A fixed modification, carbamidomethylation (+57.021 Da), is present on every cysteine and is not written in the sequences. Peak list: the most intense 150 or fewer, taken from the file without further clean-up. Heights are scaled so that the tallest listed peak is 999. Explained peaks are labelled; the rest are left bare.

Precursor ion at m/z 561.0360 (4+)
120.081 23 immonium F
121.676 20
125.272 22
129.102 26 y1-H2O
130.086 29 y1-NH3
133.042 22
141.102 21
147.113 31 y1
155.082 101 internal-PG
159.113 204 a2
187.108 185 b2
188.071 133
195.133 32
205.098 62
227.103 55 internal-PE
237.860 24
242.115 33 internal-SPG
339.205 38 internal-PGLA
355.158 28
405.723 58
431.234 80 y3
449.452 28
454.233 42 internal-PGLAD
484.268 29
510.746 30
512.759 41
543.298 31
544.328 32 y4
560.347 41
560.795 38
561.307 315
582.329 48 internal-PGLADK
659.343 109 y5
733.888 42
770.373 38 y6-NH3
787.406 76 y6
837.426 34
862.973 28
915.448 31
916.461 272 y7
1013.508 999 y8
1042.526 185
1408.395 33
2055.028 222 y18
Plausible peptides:
* VSPGLADKIDMTPEQDLFHK: 0.90
PTMs: none
Theoretical neutral mass: 2240.1147 Da
Error: +0.1 ppm
Cleavages seen: 8 of 19
Protein's organism: Trichoplusia ni
Observed mass: 2240.115 Da
Stretches of unproven order: V1-S2, P3-T12, F18-H19

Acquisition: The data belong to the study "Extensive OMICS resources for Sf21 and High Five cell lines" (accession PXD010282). Species listed for the study: Spodoptera frugiperda and Trichoplusia ni. Sample details: strain: High Five; material: cells; extract: tryptic peptides, high pH reversed-phase prefractionated; method: MaxQuant Andromeda peak list, HCD FTMS. enzyme=trypsin. Fragment peaks have been charge-reduced to 1+ wherever their charge could be determined.